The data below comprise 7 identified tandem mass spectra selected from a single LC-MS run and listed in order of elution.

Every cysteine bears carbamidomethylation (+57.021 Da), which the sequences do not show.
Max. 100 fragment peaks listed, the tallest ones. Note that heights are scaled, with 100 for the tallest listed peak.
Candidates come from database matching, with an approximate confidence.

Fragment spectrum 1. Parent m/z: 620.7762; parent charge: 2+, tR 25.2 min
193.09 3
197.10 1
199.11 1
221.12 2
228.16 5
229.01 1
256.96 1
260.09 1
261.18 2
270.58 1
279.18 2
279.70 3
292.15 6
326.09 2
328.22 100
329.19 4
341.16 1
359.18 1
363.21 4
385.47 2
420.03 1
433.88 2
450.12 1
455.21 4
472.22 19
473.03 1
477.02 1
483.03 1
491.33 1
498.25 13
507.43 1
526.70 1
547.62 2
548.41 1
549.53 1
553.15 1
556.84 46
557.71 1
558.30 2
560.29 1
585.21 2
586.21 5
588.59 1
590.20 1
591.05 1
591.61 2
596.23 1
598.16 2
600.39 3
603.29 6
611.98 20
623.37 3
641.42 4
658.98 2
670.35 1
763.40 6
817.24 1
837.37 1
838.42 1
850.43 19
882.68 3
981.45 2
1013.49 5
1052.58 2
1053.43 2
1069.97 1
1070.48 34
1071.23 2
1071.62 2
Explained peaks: 261.18 = y2 +NK, 472.22 = y4 +PN, 603.29 = y5 +M, 763.40 = y6 +C, 850.43 = y7 +S, 1013.49 = y8 +Y, 1070.48 = y9 +G, 228.16 = b3 +AVG, 455.21 = y4-17, 586.21 = y5-17, 498.25 = y8-18^2, 363.21 = a4, 611.98 = precursor-18^2, 473.03 = y4+i
Matches:
- AVGYSCMPNNK (almost certain)
Modified residues: only the fixed ones
Mass error: +0.2 ppm
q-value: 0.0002
Taxon: Mus musculus

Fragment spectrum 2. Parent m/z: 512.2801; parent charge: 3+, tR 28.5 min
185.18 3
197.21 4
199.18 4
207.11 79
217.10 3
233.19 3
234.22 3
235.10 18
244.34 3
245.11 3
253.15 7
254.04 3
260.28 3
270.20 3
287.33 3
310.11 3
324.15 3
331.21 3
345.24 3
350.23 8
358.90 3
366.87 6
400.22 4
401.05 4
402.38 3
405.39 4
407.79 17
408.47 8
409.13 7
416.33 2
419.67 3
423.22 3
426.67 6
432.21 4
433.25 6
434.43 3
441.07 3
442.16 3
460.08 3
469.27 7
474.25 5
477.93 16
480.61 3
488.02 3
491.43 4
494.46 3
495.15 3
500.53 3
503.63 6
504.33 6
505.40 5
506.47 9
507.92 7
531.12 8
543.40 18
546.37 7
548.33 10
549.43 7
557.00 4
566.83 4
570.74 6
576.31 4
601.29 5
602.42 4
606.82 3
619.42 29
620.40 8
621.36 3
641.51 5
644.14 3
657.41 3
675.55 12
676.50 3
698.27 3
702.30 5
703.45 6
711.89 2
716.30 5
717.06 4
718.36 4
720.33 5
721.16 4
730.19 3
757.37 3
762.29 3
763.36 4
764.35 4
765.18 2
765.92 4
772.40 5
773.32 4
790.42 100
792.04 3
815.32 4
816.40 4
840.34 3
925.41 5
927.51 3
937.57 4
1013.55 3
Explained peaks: 260.28 = y2 +IK, 233.19 = b2 +TM, 504.33 = b5 +TGL, 720.33 = b7 +DT, 619.42 = y5 or b6
Matches:
- TMTGLDTPVLM[Oxidation]VIK (highly likely)
Modified residues: oxidation on M11
Mass error: +2.5 ppm
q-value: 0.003
Taxon: Mus musculus

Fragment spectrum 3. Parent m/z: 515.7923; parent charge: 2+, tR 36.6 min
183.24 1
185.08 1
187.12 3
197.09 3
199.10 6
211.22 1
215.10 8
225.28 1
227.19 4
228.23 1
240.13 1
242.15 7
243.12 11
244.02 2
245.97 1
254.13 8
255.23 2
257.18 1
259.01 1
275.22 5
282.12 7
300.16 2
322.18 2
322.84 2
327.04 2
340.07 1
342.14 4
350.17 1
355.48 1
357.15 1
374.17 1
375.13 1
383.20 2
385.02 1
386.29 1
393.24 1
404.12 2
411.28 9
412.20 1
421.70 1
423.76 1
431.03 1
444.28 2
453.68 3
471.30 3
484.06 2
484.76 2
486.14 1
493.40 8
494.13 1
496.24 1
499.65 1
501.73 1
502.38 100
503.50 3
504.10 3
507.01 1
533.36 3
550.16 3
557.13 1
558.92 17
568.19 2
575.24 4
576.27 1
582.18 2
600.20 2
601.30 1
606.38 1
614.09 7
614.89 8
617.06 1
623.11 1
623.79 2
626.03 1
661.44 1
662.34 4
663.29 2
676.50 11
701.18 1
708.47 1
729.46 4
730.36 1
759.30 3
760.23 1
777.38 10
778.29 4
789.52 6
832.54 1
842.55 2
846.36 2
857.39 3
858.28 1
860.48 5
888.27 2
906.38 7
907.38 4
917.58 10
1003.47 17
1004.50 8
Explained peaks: 676.50 = y6, 789.52 = y7 +L, 860.48 = y8 +A, 917.58 = y9 +G, 242.15 = b3 +LGA
Matches:
- LGALTAEEVK (highly likely)
Modified residues: none
Mass error: -0.6 ppm
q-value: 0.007
Taxon: Mus musculus

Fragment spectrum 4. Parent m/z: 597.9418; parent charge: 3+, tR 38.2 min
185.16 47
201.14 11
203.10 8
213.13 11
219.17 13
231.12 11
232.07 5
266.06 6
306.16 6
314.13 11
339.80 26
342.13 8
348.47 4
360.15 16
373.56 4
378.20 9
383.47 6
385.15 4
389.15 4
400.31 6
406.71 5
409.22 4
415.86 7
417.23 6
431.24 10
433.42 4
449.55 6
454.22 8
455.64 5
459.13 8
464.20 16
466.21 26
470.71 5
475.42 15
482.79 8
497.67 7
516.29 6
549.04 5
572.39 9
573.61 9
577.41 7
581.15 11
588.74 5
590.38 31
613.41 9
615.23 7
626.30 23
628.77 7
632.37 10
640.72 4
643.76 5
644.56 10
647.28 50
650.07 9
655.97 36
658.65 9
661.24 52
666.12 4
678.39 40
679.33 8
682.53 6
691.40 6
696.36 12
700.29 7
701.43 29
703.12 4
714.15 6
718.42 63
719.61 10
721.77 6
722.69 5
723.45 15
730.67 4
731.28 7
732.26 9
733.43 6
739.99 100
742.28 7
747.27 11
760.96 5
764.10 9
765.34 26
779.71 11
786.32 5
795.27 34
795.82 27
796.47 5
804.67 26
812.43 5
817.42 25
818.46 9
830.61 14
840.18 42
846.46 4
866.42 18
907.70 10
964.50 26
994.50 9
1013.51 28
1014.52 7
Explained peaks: 466.21 = y3 +YQR, 581.15 = y4 +D, 678.39 = y5 +P, 339.80 = y5^2, 765.34 = y6 +S, 866.42 = y7 +T, 1013.51 = y8 +F, 655.97 = y10^2 +HC, 691.40 = y11^2 +A, 739.99 = y12^2 +P, 804.67 = y13^2 +E, 840.18 = y14^2 +A, 185.16 = b2 +LA, 314.13 = b3 +E, 464.20 = b8^2 or b5-18, 679.33 = y5+i, 1014.52 = y8+i
Matches:
- LAEPAHCFTSPDYQR (almost certain)
Modified residues: only the fixed ones
Mass error: -0.6 ppm
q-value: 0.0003
Taxon: Mus musculus

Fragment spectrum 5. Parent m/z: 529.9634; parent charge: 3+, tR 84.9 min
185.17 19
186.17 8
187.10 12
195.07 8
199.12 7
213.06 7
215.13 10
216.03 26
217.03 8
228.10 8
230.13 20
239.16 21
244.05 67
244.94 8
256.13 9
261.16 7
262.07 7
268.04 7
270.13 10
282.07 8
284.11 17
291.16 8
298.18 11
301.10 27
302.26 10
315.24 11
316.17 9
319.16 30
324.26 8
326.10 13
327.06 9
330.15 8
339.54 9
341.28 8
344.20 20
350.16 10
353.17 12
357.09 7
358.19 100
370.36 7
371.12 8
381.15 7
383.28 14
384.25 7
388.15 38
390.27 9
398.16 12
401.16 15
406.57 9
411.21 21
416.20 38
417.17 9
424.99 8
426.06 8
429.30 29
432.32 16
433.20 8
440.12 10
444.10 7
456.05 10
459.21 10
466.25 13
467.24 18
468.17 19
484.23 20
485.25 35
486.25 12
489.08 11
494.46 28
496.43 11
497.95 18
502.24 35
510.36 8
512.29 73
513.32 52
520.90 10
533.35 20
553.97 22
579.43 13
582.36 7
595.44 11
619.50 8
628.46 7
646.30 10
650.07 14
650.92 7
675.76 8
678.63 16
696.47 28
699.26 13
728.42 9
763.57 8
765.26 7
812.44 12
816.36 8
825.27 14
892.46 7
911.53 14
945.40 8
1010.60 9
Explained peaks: 319.16 = y3 +GSR, 432.32 = y4 +L, 533.35 = y5 +T, 696.47 = y6 +Y, 553.97 = y10^2, 185.17 = b2 +LA, 298.18 = b3 +L, 579.43 = b6 +PSP, 763.57 = b8 +AL, 892.46 = b9 +E
Matches:
- LALPSPALEYTLGSR (almost certain)
Modified residues: none
Mass error: +1.0 ppm
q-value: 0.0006
Taxon: Mus musculus

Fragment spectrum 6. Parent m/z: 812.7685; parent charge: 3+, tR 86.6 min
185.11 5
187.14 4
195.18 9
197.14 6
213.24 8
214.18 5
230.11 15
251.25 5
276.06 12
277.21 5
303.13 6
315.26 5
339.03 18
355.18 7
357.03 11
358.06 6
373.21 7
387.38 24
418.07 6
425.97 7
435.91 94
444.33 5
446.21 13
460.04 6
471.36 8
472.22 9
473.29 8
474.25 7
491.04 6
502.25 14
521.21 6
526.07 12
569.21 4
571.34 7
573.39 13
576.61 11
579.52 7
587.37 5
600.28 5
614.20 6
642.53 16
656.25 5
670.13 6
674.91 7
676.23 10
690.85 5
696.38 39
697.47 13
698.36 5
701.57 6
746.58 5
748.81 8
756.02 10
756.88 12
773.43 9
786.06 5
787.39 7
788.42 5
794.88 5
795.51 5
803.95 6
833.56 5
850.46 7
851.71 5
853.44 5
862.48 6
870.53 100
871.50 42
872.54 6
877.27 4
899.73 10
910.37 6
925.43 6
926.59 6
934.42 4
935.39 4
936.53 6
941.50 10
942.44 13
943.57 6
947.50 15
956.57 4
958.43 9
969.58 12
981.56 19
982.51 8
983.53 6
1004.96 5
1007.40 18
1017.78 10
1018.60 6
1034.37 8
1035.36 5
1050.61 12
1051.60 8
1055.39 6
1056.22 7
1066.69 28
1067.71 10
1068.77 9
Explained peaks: 773.43 = y7, 387.38 = y7^2, 870.53 = y8 +P, 435.91 = y8^2, 969.58 = y9 +V, 1066.69 = y10 +P, 756.88 = y14^2, 958.43 = y18^2, 1007.40 = y19^2 +P, 230.11 = b2 +TQ, 521.21 = b5 +PPP, 925.43 = b9, 600.28 = b6-18, 871.50 = y8+i, 1067.71 = y10+i
Matches:
- TQPPPPPPLPGMCPVPPPPPLPR (almost certain)
Modified residues: only the fixed ones
Mass error: -0.9 ppm
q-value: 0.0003
Taxon: Mus musculus

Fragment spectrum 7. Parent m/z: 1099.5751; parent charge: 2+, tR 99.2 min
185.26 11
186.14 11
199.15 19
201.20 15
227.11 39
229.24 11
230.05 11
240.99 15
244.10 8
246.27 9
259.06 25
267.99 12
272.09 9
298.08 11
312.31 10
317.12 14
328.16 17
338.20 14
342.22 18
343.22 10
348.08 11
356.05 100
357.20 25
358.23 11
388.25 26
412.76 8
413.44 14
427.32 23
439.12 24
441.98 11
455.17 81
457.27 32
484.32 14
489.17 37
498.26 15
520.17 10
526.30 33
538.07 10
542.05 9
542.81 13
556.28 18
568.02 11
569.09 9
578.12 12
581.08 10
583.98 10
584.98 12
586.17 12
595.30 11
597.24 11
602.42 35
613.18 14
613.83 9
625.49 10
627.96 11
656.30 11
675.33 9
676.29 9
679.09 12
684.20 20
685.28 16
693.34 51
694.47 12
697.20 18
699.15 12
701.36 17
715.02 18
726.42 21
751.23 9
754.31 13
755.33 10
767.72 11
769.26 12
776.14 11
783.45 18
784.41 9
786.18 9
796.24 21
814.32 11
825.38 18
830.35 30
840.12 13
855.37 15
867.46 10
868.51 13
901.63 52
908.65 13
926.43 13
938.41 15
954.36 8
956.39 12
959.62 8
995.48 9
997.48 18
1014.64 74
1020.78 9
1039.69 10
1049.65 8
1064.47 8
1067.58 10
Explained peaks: 246.27 = y2 +VK, 317.12 = y3 +A, 388.25 = y4 +A, 489.17 = y5 +T, 602.42 = y6 +I, 701.36 = y7 +V, 830.35 = y8 +E, 901.63 = y9 +A, 1014.64 = y10 +L, 693.34 = y14^2, 259.06 = b2 +EE, 457.27 = b4 +TP, 586.17 = b5 +E, 814.32 = b7 +EV, 956.39 = b9 +AA, 342.22 = b3-18, 439.12 = b4-18, 697.20 = b6-18, 867.46 = b8-18, 938.41 = b9-18
Matches:
- EETPEEVAAEVLAEVITAAVK (almost certain)
Modified residues: none
Mass error: -0.4 ppm
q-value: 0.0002
Taxon: Mus musculus

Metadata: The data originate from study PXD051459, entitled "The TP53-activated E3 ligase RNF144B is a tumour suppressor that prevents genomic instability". The material is from Mus musculus. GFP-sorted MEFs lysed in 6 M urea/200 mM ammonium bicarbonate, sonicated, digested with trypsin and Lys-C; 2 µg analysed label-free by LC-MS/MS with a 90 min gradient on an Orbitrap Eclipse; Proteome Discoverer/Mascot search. Sample details: material: oncogene-expressing (E1A, HRas G12V) mouse embryonic fibroblasts; genotype: control shRNA (Renilla); medium: DMEM with 10% FBS. For digestion, trypsin was used. MS2 spectra: HCD, acquired on Orbitrap Eclipse. Fragment masses are of low resolution, good to about 0.5 m/z.